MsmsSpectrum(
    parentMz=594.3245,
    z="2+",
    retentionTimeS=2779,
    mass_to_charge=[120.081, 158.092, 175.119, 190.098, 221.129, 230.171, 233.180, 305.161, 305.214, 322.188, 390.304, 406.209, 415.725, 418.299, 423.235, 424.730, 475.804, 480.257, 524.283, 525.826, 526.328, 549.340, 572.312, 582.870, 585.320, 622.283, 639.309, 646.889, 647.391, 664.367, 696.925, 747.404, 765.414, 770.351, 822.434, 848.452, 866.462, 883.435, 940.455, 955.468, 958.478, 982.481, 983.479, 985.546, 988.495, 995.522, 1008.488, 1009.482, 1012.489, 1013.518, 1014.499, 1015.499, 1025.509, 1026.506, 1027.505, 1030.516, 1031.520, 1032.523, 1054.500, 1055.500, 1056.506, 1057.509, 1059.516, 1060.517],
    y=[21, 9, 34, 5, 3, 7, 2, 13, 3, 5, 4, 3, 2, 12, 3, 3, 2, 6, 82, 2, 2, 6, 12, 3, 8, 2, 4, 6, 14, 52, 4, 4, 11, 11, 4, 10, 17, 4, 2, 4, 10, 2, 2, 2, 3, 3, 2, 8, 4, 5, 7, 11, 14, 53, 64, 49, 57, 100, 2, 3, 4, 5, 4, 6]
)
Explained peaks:
ion	m/z
y1	175.119
y2	322.188
y3	423.235
y4	524.283
y5	639.309
y6	770.351
b1	418.299
b2	549.340
b3	664.367
b4	765.414
b5	866.462
y1-NH3	158.092
y2-NH3	305.161
y3-NH3	406.209
y5-NH3	622.283
b4-H2O	747.404
b5-H2O	848.452
b6-H2O	995.522
a1	390.304
prec-H2O²⁺	585.320
immonium F	120.081
intact tag	305.214
First choice: (tmtpro)-LMDTTFR
P(correct): 99%
PTMs: a TMTpro tag on the N-terminus | Theoretical neutral mass: 1186.6341 Da | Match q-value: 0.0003 | Cleavage: one end was not made by the enzyme

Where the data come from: Sample species: Mus musculus. Sample details: extract: streptavidin-enriched biotinylated proteins; fraction: fraction 7. Protein cleavage by trypsin. The technique used to fragment the peptides was HCD.